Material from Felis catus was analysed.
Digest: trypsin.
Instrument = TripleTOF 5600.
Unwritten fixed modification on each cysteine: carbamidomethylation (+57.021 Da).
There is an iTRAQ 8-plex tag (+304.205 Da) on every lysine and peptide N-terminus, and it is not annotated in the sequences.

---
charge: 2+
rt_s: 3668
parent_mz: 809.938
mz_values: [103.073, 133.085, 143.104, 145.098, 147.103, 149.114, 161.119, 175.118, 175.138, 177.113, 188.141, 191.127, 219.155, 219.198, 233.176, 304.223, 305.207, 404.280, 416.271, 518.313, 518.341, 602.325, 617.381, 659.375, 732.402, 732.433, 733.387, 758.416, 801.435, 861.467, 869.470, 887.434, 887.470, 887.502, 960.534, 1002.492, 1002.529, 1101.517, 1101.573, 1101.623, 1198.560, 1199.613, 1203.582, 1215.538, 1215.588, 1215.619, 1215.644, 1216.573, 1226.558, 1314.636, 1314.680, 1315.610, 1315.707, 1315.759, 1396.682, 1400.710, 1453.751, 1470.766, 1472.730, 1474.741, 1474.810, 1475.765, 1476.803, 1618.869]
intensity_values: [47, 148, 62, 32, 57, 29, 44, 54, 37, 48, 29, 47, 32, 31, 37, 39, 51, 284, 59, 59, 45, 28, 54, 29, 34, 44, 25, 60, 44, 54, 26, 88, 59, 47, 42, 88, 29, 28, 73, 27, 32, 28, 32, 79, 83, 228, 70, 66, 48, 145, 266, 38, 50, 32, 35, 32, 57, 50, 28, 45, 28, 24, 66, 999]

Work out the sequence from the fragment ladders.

A neutral mass of 1617.861 Da follows from the precursor at m/z 809.938 with charge 2+.

The y series goes from the C-terminus, and its starting value is water plus a proton (19.018):
y1 175.118: +156.100 = R
y? 602.325: +427.207 = a gap (residues unknown)
y? 758.416: +156.091 = possibly R, or G + V (order not shown)
y? 887.470: +129.054 = E
y? 1002.492: +115.022 = D
y? 1101.573: +99.081 = V
From the last y ion to the intact peptide (MH+): 517.30 = a gap (residues unknown)

Reading the b ions from the N-terminus, with a proton (1.007) as the start:
b1 404.280: +403.273 = V with the terminal +304.21
b3 617.381: +213.101 = possibly N + V (order not shown)
b5 861.467: +244.086 = possibly D + E, or M(+15.99) + P (order not shown)
b6 960.534: +99.067 = V

Joining the ladders at b 404.280 and y 1101.573: 114.02 = N
Joining the ladders at b 960.534 and y 602.325: 57.02 = G

That gives VNVDEVG(427.207 Da)R; these steps do not settle the rest.

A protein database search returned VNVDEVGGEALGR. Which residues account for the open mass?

427.207 Da is GEALG, whose residues add up to 427.207.
Its calculated mass is 1617.863 Da, and the precursor gives 1617.861.

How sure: secure, 99%
Ion assignments:
175.118  y1
602.325  y6
758.416  y8
887.470  y9
1002.492  y10
1101.573  y11
1215.588  y12
404.280  b1
617.381  b3
732.433  b4
861.467  b5
960.534  b6
1198.560  y12-NH3
801.435  precursor-NH3++
1618.869  precursor